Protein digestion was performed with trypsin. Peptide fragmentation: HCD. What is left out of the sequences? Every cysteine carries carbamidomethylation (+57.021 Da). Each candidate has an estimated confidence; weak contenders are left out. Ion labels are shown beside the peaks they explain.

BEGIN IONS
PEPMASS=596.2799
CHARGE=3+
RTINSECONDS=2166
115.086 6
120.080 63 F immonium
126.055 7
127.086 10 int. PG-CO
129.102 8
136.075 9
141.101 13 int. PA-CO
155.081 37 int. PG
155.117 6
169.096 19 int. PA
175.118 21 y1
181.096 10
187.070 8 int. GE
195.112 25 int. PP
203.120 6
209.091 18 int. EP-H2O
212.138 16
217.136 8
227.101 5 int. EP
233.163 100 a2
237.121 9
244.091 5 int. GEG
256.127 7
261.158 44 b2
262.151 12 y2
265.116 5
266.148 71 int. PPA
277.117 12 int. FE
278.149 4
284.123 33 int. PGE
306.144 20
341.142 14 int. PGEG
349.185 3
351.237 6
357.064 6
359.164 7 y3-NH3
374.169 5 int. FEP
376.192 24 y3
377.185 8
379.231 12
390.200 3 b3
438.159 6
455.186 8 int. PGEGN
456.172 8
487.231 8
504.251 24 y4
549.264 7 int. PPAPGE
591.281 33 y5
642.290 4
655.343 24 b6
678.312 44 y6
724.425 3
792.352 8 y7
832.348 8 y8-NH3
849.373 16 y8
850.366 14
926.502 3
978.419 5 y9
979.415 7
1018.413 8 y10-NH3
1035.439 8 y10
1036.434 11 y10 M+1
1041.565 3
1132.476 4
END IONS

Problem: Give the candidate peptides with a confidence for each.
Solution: IFEPPAPGEGNSSQNSR (confidence 99%)

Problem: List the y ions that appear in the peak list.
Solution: y1, y2, y3, y4, y5, y6, y7, y8, y9 and y10.

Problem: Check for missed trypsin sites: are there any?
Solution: The peptide contains none.